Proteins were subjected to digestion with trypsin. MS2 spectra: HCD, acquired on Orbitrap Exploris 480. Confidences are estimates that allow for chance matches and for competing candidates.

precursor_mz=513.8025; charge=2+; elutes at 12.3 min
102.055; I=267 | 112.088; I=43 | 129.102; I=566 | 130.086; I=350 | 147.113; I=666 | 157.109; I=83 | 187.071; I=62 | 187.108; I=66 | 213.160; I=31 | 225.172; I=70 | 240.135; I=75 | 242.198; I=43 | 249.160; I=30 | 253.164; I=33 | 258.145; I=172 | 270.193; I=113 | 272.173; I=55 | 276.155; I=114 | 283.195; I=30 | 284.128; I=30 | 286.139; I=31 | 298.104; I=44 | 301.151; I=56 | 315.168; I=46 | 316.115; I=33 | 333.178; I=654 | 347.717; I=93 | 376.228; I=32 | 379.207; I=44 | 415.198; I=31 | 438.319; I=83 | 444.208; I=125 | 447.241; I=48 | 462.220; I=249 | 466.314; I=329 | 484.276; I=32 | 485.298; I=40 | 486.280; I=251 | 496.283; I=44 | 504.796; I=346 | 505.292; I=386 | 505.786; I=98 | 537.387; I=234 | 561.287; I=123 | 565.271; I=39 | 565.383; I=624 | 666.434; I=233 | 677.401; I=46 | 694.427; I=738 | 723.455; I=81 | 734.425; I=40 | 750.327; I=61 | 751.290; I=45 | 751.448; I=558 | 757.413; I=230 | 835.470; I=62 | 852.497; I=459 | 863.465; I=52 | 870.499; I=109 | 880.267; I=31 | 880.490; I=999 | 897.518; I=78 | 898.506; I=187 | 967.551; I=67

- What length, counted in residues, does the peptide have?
  9 residues in total.

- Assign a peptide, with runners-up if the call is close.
  RLPVVEGEK (prob. 0.99)

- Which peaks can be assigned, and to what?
  b8 = 880.49, b6 = 694.43, y1 = 147.11, y3 = 333.18, b5 = 565.38, y1-H2O = 129.10, b7 = 751.45, a8 = 852.50, p-NH3++ = 505.29, y1-NH3 = 130.09, p-H2O++ = 504.80, b4 = 466.31, Imm-E = 102.06, y4 = 462.22, a5 = 537.39, a6 = 666.43, y7 = 757.41, y2-H2O = 258.15, y4-H2O = 444.21, y5 = 561.29, y2 = 276.16, b2 = 270.19, y8 = 870.50, b6++ = 347.72, a4 = 438.32, a7 = 723.46, internal EG = 187.07, b8-NH3 = 863.47, y3-H2O = 315.17, b6-NH3 = 677.40, y7++ = 379.21, internal EGE-H2O = 298.10, Imm-R-NH3 = 112.09, a2 = 242.20, b7-NH3 = 734.43, b2-NH3 = 253.16, internal EGE = 316.12, b7++ = 376.23, internal VEG = 286.14, b5++ = 283.20

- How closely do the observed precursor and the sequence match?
  Using the theoretical m/z of 513.8007, one obtains an error of +3.4 ppm.

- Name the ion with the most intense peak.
  You are looking at b8 at m/z 880.490, which corresponds to the first 8 residues (RLPVVEGE), charge 1+.